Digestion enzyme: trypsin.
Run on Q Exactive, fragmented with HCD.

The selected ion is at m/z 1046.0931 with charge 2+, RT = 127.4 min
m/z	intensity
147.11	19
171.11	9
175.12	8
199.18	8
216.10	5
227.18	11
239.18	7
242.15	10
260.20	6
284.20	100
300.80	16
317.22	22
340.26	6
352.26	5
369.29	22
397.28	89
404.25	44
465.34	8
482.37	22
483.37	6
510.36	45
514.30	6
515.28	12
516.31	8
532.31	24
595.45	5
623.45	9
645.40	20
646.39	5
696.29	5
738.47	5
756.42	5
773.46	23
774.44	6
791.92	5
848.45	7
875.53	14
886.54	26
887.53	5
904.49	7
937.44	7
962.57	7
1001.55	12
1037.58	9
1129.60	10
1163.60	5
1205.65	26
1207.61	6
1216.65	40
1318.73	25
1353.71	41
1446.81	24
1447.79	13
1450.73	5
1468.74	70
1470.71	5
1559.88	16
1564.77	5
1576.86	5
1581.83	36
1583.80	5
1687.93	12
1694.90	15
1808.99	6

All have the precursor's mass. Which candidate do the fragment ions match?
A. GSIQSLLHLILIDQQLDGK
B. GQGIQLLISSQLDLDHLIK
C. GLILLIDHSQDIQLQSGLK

C. b and y ions that find a matching peak: 2 for A, 4 for B and 29 for C.

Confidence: secure
Labelled peaks:
y1 147.11
b2 171.11
internal LI-CO 199.18
internal SQ 216.10
internal LI 227.18
internal IQ 242.15
y2 260.20
b3 284.20
y3 317.22
internal LIL 340.26
a4 369.29
b4 397.28
y4 404.25
a5 482.37
b5 510.36
y5-H2O 514.30
y5-NH3 515.28
y5 532.31
b6 623.45
y6 645.40
b7 738.47
y7-NH3 756.42
y7 773.46
b8 875.53
y8 886.54
y16(2+) 904.49
b9 962.57
y9 1001.55
prec-NH3(2+) 1037.58
y10 1129.60
b11 1205.65
y11 1216.65
b12 1318.73
y12 1353.71
b13 1446.81
y13-H2O 1450.73
y13 1468.74
b14 1559.88
y14-NH3 1564.77
y14 1581.83
b15 1687.93
y15 1694.90